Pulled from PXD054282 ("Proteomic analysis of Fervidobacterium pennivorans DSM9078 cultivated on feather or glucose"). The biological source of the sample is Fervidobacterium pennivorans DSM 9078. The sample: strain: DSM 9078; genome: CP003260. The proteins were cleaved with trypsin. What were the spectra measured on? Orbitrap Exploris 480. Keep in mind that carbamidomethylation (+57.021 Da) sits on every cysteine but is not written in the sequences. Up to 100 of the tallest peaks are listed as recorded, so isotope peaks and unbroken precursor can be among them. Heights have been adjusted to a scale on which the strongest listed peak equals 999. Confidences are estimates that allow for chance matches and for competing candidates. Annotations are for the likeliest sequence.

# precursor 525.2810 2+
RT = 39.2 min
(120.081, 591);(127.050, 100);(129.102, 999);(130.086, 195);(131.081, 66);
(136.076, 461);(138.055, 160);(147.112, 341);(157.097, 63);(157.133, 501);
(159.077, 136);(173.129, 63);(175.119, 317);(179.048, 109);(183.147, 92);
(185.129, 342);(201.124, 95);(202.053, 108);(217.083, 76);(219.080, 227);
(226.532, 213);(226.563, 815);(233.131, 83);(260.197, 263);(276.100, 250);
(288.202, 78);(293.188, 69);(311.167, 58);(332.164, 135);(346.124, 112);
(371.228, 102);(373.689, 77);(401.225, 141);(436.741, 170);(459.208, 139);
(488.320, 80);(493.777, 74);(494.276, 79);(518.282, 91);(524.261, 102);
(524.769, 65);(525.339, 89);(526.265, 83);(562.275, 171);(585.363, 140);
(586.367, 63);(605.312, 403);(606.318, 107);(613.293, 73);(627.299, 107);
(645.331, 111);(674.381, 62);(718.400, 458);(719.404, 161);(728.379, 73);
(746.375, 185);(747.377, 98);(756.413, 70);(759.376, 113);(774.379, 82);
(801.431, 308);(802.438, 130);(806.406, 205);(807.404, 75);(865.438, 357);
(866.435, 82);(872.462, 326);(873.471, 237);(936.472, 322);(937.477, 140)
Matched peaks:
y(1)-H2O: 129.102
a(2): 157.133
y(6): 718.400
y(5): 605.312
y(7): 865.438
b(2): 185.129
y(1): 147.112
y(8): 936.472
y(7)-CH4SO: 801.431
y(2): 260.197
y(1)-NH3: 130.086
y(6)+i: 719.404
y(8)+i: 937.477
internal ISEE: 459.208
b(3): 332.164
y(7)-CH4SO+i: 802.438
internal SEE: 346.124
y(5)+i: 606.318
y(3)-H2O: 371.228
y(4): 518.282
y(7)+i: 866.435
Top hit: IAM[+15.9949]ISEEIK
Probability correct: 99%
PTMs: oxidation on M3 | Chemical formula: C45H80N10O16S | Error: -0.0 ppm | Intensity explained: 44% | Bonds covered: 7 of 8 | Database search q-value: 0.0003 | Species: Fervidobacterium pennivorans | Neutral mass: 1048.547 Da